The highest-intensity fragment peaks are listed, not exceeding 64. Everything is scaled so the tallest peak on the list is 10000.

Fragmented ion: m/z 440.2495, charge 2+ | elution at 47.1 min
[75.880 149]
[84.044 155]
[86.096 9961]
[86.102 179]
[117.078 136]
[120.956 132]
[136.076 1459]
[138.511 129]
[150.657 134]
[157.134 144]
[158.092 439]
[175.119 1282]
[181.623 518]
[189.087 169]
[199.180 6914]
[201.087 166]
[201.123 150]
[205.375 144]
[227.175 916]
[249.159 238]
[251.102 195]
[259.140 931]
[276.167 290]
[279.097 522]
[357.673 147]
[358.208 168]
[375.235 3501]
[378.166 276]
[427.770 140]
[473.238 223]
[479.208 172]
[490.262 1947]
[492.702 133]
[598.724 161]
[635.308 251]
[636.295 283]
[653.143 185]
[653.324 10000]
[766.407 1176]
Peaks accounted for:
m/z 86.096: imm L/I
m/z 136.076: imm Y
m/z 158.092: y1-NH3
m/z 175.119: y1
m/z 199.180: a2
m/z 201.123: int. VT
m/z 227.175: b2
m/z 251.102: int. YD-CO
m/z 259.140: y2-NH3
m/z 276.167: y2
m/z 279.097: int. YD
m/z 358.208: y3-NH3
m/z 375.235: y3
m/z 378.166: int. YDV
m/z 473.238: y4-NH3
m/z 490.262: y4
m/z 635.308: y5-H2O
m/z 636.295: y5-NH3
m/z 653.324: y5
m/z 766.407: y6
ID: LIYDVTR
ID confidence: 0.99
Competing matches: none
Monoisotopic mass: 878.4862 Da; Explained intensity: 92%; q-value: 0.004; Cleavage: one end was not made by the enzyme; Residues the ladder does not order: none

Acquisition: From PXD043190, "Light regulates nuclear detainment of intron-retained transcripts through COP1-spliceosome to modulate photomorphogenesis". The material is from Arabidopsis thaliana. Sample conditions: genotype: DCS1 overexpression (YFP tag); treatment: immunoprecipitation bait DCS1 (YFP tag). The digesting enzyme was trypsin. MS instrument: Orbitrap Fusion | fragmentation: HCD.